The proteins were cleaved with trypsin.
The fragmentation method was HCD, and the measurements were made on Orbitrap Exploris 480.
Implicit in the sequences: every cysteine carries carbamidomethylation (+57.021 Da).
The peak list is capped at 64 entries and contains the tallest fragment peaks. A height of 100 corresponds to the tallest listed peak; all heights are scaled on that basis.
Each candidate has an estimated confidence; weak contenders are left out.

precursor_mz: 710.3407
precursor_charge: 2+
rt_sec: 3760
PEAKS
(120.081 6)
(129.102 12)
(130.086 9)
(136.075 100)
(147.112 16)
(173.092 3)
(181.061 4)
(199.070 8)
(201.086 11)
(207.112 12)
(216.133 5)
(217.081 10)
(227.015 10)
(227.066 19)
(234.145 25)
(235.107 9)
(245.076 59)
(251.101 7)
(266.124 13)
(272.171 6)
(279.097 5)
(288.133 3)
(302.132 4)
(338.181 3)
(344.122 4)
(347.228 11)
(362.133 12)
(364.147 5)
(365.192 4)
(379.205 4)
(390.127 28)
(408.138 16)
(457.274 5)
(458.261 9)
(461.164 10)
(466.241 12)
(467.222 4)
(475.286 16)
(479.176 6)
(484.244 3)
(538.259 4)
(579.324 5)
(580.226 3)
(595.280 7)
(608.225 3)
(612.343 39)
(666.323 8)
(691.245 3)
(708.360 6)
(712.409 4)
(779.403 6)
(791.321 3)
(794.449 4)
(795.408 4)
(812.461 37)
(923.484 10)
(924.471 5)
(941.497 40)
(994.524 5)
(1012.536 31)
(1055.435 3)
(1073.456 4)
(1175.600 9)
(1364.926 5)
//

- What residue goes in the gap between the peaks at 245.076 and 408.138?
  Subtraction gives 163.062, which matches the residue mass of tyrosine (Y) (163.063).

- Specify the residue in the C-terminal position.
  The residue is lysine (K).

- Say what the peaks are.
  147.112,y1 +K
234.145,y2 +S
347.228,y3 +L
475.286,y4 +Q
612.343,y5 +H
812.461,y7 +TV
941.497,y8 +E
1012.536,y9 +A
1175.600,y10 +Y
245.076,b2 +ED
408.138,b3 +Y
479.176,b4 +A
608.225,b5 +E
1073.456,b9
129.102,y1-H2O
130.086,y1-NH3
216.133,y2-H2O
457.274,y4-H2O
458.261,y4-NH3
794.449,y7-H2O
923.484,y8-H2O
924.471,y8-NH3
994.524,y9-H2O
227.066,b2-H2O
390.127,b3-H2O
461.164,b4-H2O
691.245,b6-H2O
1055.435,b9-H2O
217.081,a2
580.226,a5
173.092,internal AE-CO
201.086,internal AE
207.112,internal YA-CO
235.107,internal YA
251.101,internal DY-CO
266.124,internal HQ
279.097,internal DY
302.132,internal AET
338.181,internal TVH
364.147,internal YAE
365.192,internal VHQ
379.205,internal HQL
466.241,internal TVHQ
467.222,internal ETVH
136.075,imm Y

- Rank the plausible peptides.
  EDYAETVHQLSK (99%)

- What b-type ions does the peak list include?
  b2, b3, b4, b5 and b9.

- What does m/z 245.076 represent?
  What appears at m/z 245.076 is b2, namely the first 2 residues (ED), charge 1+.